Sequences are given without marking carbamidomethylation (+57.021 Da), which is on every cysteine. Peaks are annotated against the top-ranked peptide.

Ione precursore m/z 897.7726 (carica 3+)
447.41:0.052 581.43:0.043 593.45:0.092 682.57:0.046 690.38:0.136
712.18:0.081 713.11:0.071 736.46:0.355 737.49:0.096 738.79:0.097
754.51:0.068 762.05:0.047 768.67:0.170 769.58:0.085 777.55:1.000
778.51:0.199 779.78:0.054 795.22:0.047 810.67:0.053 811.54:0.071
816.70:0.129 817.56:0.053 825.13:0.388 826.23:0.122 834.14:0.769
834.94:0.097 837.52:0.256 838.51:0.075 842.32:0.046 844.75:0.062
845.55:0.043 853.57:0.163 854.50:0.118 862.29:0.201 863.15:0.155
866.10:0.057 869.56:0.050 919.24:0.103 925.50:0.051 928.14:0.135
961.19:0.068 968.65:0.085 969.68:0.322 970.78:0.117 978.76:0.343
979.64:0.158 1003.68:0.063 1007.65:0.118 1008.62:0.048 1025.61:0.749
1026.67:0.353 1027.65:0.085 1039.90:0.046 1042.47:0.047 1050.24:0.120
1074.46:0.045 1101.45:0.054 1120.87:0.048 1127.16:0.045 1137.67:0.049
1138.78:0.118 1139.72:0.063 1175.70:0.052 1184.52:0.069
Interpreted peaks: 736.46 y7; 837.52 y8; 968.65 y9; 1025.61 y10; 1138.78 y11; 1050.24 y20²⁺; 593.45 b5; 690.38 b6; 712.18 b13²⁺; 834.14 b15²⁺; 862.29 b16²⁺; 928.14 b17²⁺; 978.76 b18²⁺; 1127.16 b21²⁺; 1007.65 y10-H2O; 825.13 b15-H2O²⁺; 853.57 b16-H2O²⁺; 969.68 b18-H2O²⁺; 777.55 b7 or b14²⁺; 737.49 y7 iso1; 838.51 y8 iso1; 1008.62 y10-H2O iso1; 1026.67 y10 iso1; 1139.72 y11 iso1
Rank 1: HLIQTPSGCGEQNMIGMTPTVIAVH
Confidence in the match: 99%
Formula: C114H187N33O36S3; Theoretical neutral mass: 2690.2979 Da; Precursor error: -0.7 ppm; Intensity explained: 66%; Backbone bonds with an ion: 9 of 24; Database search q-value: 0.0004; From protein: Complement C3 (C3, Q2UVX4); Residues: 1001-1025; Termini: one end was not made by the enzyme

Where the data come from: Peptides were generated by digestion with trypsin. Data were collected with CID fragmentation on LTQ Orbitrap Velos. Expect fragment mass errors of up to 0.5 m/z.